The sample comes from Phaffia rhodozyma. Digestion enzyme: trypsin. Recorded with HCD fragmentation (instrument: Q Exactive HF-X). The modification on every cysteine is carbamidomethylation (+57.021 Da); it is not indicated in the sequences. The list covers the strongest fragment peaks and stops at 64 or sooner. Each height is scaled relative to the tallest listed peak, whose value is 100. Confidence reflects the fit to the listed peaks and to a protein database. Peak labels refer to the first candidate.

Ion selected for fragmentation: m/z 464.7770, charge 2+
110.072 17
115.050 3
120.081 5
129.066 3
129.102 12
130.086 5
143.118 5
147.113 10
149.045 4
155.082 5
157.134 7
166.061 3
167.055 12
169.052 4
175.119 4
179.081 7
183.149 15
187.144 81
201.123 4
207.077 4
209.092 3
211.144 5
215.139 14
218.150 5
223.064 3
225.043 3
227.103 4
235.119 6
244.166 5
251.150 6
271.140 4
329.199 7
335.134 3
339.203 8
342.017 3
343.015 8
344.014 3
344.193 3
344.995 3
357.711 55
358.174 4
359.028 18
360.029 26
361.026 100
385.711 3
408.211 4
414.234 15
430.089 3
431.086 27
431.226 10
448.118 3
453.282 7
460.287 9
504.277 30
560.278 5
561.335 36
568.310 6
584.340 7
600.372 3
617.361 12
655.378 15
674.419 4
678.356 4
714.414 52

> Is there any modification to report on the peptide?
Yes, modified as follows: a diglycine remnant of ubiquitin on K5.

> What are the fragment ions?
147.11 -> y1+ +K; 504.28 -> y3+ +K[GG]D; 617.36 -> y4+ +I; 714.41 -> y5+ +P; 357.71 -> y5++; 215.14 -> b2+ +TL; 129.10 -> y1-H2O+; 130.09 -> y1-NH3+; 187.14 -> a2+; 453.28 -> internal-PIK[GG]; 568.31 -> internal-PIK[GG]D

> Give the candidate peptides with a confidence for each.
TLPIK[GG]DK [0.95]

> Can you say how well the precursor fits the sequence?
+0.6 ppm, based on a calculated m/z of 464.7767.

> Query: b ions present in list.
b2.